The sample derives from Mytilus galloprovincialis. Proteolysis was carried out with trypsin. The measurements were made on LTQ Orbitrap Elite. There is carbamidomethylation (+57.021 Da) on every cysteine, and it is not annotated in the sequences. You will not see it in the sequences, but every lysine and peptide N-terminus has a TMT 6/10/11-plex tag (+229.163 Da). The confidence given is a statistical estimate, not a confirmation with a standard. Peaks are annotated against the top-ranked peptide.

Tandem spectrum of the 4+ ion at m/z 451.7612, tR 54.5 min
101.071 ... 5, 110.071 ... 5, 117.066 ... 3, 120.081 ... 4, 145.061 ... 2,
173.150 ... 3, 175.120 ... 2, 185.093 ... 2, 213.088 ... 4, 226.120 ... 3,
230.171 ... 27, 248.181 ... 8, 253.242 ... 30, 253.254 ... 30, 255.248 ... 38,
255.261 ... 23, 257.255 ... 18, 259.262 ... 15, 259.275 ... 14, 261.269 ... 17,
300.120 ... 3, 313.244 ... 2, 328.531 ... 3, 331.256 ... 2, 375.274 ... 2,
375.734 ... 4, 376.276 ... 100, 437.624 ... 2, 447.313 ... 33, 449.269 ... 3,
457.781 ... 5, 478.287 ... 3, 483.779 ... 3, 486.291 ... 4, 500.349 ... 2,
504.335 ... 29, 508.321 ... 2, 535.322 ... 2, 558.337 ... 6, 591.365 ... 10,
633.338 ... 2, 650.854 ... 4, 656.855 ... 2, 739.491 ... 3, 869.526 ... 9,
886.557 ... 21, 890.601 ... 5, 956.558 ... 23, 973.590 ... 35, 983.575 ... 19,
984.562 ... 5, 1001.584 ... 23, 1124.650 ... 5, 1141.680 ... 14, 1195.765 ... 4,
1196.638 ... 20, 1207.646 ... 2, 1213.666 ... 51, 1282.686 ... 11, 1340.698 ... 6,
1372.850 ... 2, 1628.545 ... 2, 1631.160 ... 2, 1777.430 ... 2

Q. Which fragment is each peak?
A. 376.276 is y1 | 447.313 is y2 | 504.335 is y3 | 591.365 is y4 | 457.781 is b5++ | 1001.584 is b6 | 1213.666 is b8 | 650.854 is b9++ | 375.734 is b4-NH3++ | 449.269 is b5-NH3++ | 983.575 is b6-H2O | 984.562 is b6-NH3 | 1196.638 is b8-NH3 | 1282.686 is b9-H2O | 1340.698 is b10-NH3 | 973.590 is a6 | 117.066 is internal SG-CO | 145.061 is internal SG | 185.093 is internal SP | 213.088 is internal PD | 226.120 is internal PQ | 300.120 is internal SPD | 101.071 is immonium Q | 120.081 is immonium F | 230.171 is whole tag

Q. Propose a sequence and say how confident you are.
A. RRPQFSPDSGAK [high]

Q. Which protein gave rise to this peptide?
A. OCIA domain-containing protein (MGAL_10B036504, A0A8B6FMU0), residues 184 to 195.

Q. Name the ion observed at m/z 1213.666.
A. mz=1213.666; ion=b8; description=the first 8 residues (RRPQFSPD), charge 1+

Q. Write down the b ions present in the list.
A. b5, b6, b8 and b9.